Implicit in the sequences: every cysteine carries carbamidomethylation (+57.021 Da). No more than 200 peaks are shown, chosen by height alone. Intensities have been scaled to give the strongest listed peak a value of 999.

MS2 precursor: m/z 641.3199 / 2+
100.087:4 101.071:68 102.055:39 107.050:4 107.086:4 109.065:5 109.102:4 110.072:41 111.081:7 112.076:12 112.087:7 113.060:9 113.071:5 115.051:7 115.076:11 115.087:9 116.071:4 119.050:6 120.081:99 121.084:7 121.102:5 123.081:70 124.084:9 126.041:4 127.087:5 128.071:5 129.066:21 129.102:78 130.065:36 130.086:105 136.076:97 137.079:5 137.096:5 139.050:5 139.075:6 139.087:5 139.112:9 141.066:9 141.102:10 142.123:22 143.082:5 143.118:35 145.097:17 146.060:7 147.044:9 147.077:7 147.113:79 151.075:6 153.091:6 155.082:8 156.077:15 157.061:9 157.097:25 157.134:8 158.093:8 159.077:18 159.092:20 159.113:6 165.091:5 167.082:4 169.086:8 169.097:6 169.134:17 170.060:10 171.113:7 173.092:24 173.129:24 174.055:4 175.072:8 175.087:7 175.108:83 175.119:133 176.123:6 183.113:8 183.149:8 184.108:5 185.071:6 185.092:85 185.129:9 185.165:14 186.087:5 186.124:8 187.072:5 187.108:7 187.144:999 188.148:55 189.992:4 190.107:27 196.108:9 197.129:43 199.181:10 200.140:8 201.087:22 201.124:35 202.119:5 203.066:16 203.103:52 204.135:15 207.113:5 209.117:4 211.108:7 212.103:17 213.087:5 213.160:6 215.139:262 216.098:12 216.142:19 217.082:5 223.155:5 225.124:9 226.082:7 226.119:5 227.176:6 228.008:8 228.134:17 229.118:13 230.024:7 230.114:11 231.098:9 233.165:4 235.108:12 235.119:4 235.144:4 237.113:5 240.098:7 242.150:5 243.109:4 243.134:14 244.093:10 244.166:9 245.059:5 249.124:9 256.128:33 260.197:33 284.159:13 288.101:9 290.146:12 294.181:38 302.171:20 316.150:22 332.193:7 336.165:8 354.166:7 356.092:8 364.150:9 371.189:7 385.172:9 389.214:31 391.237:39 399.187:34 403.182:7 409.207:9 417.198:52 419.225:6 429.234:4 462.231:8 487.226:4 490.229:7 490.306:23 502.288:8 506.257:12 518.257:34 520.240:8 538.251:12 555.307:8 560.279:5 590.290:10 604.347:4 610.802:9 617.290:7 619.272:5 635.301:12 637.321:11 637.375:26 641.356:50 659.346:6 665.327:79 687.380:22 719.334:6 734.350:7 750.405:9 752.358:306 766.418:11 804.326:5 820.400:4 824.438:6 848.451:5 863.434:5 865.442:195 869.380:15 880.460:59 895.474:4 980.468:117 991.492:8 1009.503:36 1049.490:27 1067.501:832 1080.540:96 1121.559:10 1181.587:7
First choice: TISDISFEVDR
Chance of being right: 0.99
Chemical formula: C55H88N14O21 | Precursor mass error: +0.3 ppm | Matched intensity: 60% | Stretches of unproven order: T1-I2
Labelled peaks: imm. E (102.06); imm. R-NH3 (112.09); imm. F (120.08); imm. F iso1 (121.08); y1-NH3 (158.09); internal-IS-CO (173.13); internal-SD-CO (175.07); y1 (175.12); y1 iso1 (176.12); internal-IS-H2O (183.11); a2 (187.14); a2 iso1 (188.15); b2-H2O (197.13); internal-IS (201.12); internal-SD (203.07); internal-SF-CO (207.11); b2 (215.14); b2 iso1 (216.14); internal-DI (229.12); internal-SF (235.11); b3-H2O (284.16); y2 (290.15); b3 (302.17); internal-ISD (316.15); internal-SFE (364.15); y3 (389.21); b4-H2O (399.19); internal-SDIS (403.18); b4 (417.20); internal-ISDI (429.23); y4 (518.26); y5 (665.33); y6-H2O (734.35); y6 (752.36); y7 (865.44); y8 (980.47); y9-H2O (1049.49); y9 (1067.50)

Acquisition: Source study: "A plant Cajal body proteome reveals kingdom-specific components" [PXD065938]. The sample analysed here came from Nicotiana benthamiana. Cleaved with trypsin. Multiply charged fragments may be listed at their singly charged m/z, since the data were charge-deconvoluted.